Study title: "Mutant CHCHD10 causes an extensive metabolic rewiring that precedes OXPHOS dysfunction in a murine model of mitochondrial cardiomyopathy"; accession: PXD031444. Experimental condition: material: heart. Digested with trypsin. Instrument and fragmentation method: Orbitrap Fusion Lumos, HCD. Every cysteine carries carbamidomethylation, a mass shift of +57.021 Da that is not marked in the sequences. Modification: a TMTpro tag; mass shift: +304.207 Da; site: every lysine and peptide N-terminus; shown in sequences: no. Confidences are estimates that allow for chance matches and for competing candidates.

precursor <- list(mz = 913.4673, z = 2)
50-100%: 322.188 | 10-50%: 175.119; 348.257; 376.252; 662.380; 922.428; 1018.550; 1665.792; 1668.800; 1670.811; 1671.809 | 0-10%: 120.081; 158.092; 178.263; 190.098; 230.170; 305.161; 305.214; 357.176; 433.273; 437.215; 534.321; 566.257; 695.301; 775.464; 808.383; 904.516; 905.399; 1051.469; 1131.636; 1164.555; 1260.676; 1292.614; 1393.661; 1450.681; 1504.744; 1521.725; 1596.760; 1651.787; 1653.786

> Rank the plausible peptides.
AGTQIENIEEDFR, 99%

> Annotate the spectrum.
* 120.08 = immonium F
* 158.09 = y1-17
* 175.12 = y1
* 305.16 = y2-17
* 305.21 = whole tag
* 322.19 = y2
* 348.26 = a1
* 357.18 = internal IEN
* 376.25 = b1
* 433.27 = b2
* 437.22 = y3
* 534.32 = b3
* 566.26 = y4
* 662.38 = b4
* 695.30 = y5
* 775.46 = b5
* 808.38 = y6
* 905.40 = y7-17
* 922.43 = y7
* 1018.55 = b7
* 1051.47 = y8
* 1131.64 = b8
* 1164.56 = y9
* 1260.68 = b9
* 1292.61 = y10
* 1393.66 = y11
* 1450.68 = y12
* 1504.74 = b11

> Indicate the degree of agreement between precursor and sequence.
Error +1.2 ppm vs. calculated m/z 913.4662.